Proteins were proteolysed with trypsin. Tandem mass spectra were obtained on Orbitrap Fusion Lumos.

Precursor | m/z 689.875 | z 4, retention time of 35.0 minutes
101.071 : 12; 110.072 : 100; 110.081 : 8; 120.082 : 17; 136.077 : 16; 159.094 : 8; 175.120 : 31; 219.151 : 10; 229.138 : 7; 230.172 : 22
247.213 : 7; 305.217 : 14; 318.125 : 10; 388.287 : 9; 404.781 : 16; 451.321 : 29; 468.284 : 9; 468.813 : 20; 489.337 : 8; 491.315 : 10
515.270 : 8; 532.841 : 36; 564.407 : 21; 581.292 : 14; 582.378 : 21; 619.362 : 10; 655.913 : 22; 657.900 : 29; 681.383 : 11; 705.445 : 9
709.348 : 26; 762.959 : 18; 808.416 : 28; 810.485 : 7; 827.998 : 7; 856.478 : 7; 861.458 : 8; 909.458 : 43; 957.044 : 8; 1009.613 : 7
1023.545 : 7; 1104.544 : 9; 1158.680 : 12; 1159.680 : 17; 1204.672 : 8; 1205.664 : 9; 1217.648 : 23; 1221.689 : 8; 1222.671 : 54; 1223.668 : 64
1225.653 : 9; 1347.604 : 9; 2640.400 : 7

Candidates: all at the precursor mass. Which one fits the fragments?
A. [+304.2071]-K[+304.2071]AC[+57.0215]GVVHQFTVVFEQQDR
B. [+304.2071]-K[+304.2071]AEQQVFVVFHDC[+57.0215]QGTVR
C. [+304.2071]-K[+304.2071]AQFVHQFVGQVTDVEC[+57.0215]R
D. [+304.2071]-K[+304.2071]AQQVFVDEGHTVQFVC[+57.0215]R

Candidate D, [+304.2071]-K[+304.2071]AQQVFVDEGHTVQFVC[+57.0215]R. Counting the matched b and y ions gives 3 for A, 3 for B, 4 for C and 14 for D.

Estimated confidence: firm
Marked peaks: 110.072 is imm. H; 909.458 is y7; 532.841 is b4^2; 175.120 is y1; 808.416 is y6; 709.348 is y5; 655.913 is b6^2; 582.378 is b5^2; 468.813 is b3^2; 762.959 is b8^2; 120.082 is imm. F; 404.781 is b2^2; 581.292 is y4; 305.217 is tag ion; 101.071 is imm. Q; 318.125 is y2-NH3; 1347.604 is y11; 705.445 is b7^2; 861.458 is b17^3